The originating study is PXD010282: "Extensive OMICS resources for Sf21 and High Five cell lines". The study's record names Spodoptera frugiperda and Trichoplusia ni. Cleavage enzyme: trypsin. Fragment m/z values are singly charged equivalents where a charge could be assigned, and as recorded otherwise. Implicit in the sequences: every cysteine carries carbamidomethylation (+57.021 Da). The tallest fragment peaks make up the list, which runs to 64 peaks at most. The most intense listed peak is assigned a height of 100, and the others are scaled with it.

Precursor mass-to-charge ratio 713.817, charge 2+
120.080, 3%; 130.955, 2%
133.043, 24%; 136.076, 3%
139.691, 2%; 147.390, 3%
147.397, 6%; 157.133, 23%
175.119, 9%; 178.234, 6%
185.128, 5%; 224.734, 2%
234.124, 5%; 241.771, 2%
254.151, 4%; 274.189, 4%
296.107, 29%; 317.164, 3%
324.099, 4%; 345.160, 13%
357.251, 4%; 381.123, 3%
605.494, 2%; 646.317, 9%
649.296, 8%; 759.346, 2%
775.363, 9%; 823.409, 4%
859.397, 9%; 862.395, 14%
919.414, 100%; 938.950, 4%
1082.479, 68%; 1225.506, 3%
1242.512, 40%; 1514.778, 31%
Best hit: AICYGSENEEVR - firm
PTMs: only the fixed ones; Chemical formula: C58H91N17O23S; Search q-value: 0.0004; Source protein: Hsp70-binding protein 1 (LOC113495605, A0A7E5VPK9); Protein's organism: Trichoplusia ni; Neutral mass: 1425.619 Da
Ion assignments: imm C(cam) at 133.043; imm Y at 136.076; a2 at 157.133; y1 at 175.119; b2 at 185.128; y2 at 274.189; CY-CO internal at 296.107; a3 at 317.164; CY internal at 324.099; b3 at 345.160; CYG internal at 381.123; y5 at 646.317; y6 at 775.363; y7 at 862.395; y8 at 919.414; y9 at 1082.479; y10 at 1242.512